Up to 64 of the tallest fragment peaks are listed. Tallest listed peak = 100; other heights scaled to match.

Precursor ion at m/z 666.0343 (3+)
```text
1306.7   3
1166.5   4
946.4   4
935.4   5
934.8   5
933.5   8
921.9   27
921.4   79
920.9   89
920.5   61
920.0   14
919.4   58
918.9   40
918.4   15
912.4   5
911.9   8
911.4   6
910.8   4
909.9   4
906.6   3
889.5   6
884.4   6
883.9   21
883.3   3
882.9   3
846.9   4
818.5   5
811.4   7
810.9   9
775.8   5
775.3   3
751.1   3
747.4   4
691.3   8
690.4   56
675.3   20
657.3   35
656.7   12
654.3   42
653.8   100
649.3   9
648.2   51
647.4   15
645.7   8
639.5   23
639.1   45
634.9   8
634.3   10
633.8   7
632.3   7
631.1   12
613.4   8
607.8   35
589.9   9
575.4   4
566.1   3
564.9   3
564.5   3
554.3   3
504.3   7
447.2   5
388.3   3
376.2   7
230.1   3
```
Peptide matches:
1) [+304.2071]-AAGADGAAK[+304.2071]PNMGTR | 99%
Modified residues: a TMTpro tag on the N-terminus and a TMTpro tag on K9
Calculated mass: 1995.0817 Da
Precursor error: -0.3 ppm
Bonds covered: 10 of 14
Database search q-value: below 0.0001
Protein: Putative drug exporters of the RND superfamily (KY5_3366c, A0A291QAA9)
Location: 351-365
Taxon: Streptomyces formicae
Observed mass: 1995.081 Da
Residues the ladder does not order: P10-T14
Peak labels:
653.8  y10^2
690.4  b5
657.3  y6-18
675.3  y6
589.9  y8^2
810.9  y14^2
911.9  b14^2
691.3  b5 isotope
376.2  b1
504.3  b3
889.5  b8
818.5  b7
575.4  b4
747.4  b6
1306.7  y10
554.3  y7^2
775.3  y13^2

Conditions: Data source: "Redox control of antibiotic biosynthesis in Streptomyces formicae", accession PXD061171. Sample from Streptomyces formicae. The sample: material: whole-cell biomass; medium: SFM agar; time: 5 days growth. Proteolytic enzyme: trypsin. Instrument: Orbitrap Eclipse (fragmentation by CID). Fragment m/z values are accurate only to about 0.5.